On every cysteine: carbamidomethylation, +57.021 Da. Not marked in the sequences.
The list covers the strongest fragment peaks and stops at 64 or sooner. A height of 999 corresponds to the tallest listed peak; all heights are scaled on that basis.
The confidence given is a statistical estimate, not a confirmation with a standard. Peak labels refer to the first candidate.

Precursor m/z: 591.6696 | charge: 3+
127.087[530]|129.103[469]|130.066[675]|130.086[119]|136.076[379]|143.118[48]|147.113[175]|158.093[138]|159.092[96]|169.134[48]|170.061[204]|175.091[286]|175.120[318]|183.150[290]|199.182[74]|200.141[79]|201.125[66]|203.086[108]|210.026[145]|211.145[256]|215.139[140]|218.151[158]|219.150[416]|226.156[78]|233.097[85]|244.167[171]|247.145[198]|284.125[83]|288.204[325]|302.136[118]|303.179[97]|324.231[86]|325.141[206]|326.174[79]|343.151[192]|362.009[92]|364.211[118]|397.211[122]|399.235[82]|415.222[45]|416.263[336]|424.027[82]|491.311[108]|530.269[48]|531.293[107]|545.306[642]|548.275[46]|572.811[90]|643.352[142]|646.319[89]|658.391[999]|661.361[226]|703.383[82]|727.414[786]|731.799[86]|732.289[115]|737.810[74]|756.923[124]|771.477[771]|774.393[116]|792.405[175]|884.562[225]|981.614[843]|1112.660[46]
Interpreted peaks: y1 (175.12) | y2 (303.18) | y3 (416.26) | y4 (545.31) | y5 (658.39) | y6 (771.48) | y7 (884.56) | y8 (981.61) | y8++ (491.31) | y9 (1112.66) | b2 (247.15) | b5 (548.28) | b6 (661.36) | b7 (792.41) | y1-NH3 (158.09) | y3-NH3 (399.24) | b5-H2O (530.27) | b6-H2O (643.35) | b7-H2O (774.39) | a2 (219.15) | int PL-CO (183.15) | int PL (211.15) | int TL (215.14) | int AET-H2O (284.13) | int AET (302.14) | int PLI (324.23) | int AETL (415.22)
First choice: FVAETLMPLILELQR
ID confidence: firm
Could also be: none close
Modifications: none | Theoretical neutral mass: 1771.9906 Da | Error: -2.1 ppm | Share of listed intensity explained: 51% | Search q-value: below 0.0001 | Precursor neutral mass: 1771.987 Da

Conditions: Digestion was done with trypsin. The instrument in this experiment was Q Exactive.